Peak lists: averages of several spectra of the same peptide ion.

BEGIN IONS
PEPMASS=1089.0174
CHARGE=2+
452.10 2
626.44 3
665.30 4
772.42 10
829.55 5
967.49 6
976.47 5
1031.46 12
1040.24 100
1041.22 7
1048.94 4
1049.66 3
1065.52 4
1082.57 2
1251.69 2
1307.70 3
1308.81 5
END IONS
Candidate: KKEEEKGPADVGPFPES(+79.97)PR
Reliability: fairly confident
Monoisotopic mass: 2176.0202 Da; Share of listed intensity explained: 76%; Backbone bonds with an ion: 4 of 18; Protein: Retinoblastoma-related protein 3 (RBR3, Q3LXA7); Location: 873-891; Residues the ladder does not order: K1-K6, P8-D10, V11-F14, P15-R19
Ion assignments: y5 at 665.30, b6 at 772.42, b7 at 829.55, y9-H3PO4 at 967.49, parent-H3PO4^2 at 1040.24, y9 at 1065.52, y10-H3PO4 at 1082.57, y13-H3PO4 at 1307.70

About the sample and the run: The biological source of the sample is Zea mays. How were the ions fragmented? By HCD. The fragment scans are low resolution (about ±0.5 m/z).